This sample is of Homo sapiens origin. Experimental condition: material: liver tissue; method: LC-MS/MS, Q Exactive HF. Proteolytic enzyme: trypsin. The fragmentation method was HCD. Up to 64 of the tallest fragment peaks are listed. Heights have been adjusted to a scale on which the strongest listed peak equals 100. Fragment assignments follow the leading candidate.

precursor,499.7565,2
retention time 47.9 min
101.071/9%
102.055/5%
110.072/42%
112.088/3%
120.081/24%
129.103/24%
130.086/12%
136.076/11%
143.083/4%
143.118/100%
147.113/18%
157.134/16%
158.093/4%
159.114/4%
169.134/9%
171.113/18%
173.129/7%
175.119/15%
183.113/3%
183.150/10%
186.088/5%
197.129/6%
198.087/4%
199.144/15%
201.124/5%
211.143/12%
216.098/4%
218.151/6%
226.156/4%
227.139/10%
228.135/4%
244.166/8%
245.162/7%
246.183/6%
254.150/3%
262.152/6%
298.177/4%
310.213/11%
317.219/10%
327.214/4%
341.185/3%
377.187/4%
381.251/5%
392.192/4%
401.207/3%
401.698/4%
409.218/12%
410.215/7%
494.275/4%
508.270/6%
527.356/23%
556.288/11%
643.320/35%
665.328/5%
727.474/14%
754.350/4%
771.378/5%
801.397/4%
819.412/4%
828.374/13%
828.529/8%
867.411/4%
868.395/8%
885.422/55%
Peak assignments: {"101.071": "imm. Q", "112.088": "imm. R-NH3", "120.081": "imm. F", "143.118": "a2", "158.093": "y1-NH3", "171.113": "b2", "175.119": "y1", "186.088": "int GQ", "198.087": "int QS-H2O", "216.098": "int QS", "228.135": "b3", "262.152": "y2", "377.187": "y6-H2O^2", "392.192": "y3-NH3", "409.218": "y3", "556.288": "y4", "643.320": "y5", "754.350": "y6-NH3", "771.378": "y6", "867.411": "y8-H2O", "868.395": "y8-NH3", "885.422": "y8"}
Sequence: LGGQSFFSR
Posterior probability: 0.99
Chemical formula: C45H67N13O13 | Order not fixed by the main ion series: none